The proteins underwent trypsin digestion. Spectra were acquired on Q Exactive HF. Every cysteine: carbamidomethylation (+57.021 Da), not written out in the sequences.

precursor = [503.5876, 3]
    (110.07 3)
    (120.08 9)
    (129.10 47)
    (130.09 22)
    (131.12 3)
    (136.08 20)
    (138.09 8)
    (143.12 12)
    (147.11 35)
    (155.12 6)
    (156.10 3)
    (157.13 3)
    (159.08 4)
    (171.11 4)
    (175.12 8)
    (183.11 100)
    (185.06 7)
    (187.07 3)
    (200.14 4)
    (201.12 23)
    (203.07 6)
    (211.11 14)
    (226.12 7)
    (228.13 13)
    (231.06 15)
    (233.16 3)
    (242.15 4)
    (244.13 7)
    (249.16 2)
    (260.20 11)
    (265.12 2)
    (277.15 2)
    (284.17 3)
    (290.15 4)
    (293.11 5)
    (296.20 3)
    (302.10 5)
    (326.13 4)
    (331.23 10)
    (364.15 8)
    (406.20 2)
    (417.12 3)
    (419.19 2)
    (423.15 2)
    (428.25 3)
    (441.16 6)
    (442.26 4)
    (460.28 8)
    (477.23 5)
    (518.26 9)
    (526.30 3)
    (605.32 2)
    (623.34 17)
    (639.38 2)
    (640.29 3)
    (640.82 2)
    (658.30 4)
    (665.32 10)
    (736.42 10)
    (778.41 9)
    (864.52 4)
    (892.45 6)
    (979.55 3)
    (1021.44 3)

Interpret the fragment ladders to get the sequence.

Precursor (3+) at m/z 503.5876: neutral mass 1507.741 Da.

y ions: C-terminus first, starting mass water plus a proton (19.018):
y1 147.11: +128.09 = K
y2 260.20: +113.09 = L/I
y3 331.23: +71.03 = A
y4 460.28: +129.05 = E
y5 623.34: +163.06 = Y
y6 736.42: +113.08 = L/I
y7 864.52: +128.10 = K
y8 979.55: +115.03 = D
Delta (MH+ - last y): 529.20 = an unread stretch

Putting the steps together: <529.20>DKLYEALK. This is not a full sequence. Leu and Ile weigh the same, so both are written L.

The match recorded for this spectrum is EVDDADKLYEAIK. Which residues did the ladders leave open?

529.20 = EVDDA (calculated 529.202)
Total: 1507.741 Da calculated, 1507.741 Da from the precursor.

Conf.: 99%
Annotated peaks: 147.11 (y1 +K), 260.20 (y2 +I), 331.23 (y3 +A), 460.28 (y4 +E), 623.34 (y5 +Y), 736.42 (y6 +L), 864.52 (y7 +K), 979.55 (y8 +D), 640.82 (y11^2+ +DDA), 129.10 (y1-H2O), 130.09 (y1-NH3), 442.26 (y4-H2O), 605.32 (y5-H2O), 211.11 (b2-H2O), 326.13 (b3-H2O), 441.16 (b4-H2O), 201.12 (a2), 302.10 (DDA internal), 364.15 (YEA internal), 406.20 (LYE internal), 417.12 (DDAD internal), 428.25 (ADKL internal), 477.23 (LYEA internal), 136.08 (immonium Y)
Further peaks fit a co-eluting peptide: INLFVEDR, charge 2, m/z 503.27; its peaks: 175.12 (y1), 228.13 (b2), 290.15 (y2), 419.19 (y3), 518.26 (y4), 665.32 (y5), 778.41 (y6), 892.45 (y7)